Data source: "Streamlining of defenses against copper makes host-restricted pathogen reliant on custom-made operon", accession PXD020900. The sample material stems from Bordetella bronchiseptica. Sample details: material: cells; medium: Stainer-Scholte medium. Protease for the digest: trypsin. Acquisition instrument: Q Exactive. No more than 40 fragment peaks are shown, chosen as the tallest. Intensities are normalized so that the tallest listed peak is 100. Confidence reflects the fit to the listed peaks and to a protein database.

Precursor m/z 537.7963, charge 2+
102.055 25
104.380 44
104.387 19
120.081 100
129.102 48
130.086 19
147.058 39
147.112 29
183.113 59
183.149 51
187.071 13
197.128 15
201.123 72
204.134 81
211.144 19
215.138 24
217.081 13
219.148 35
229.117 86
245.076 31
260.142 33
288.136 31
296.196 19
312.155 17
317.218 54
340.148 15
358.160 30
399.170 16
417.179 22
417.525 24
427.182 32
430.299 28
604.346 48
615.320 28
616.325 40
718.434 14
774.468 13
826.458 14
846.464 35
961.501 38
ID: LDELC[Propionamide]LLGK
Reliability: very likely
Mass error: -1.0 ppm
Explained intensity: 47%
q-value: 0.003
Protein's organism: Bordetella bronchiseptica
Precursor neutral mass: 1073.578 Da
Residues the ladder does not order: none
Assignments: 102.055 = imm. E; 129.102 = y1-H2O; 130.086 = y1-NH3; 147.112 = y1; 201.123 = a2; 204.134 = y2; 229.117 = b2; 317.218 = y3; 340.148 = b3-H2O; 358.160 = b3; 399.170 = internal-ELC[Propionamide]-H2O; 417.179 = internal-ELC[Propionamide]; 430.299 = y4; 604.346 = y5; 846.464 = y7; 961.501 = y8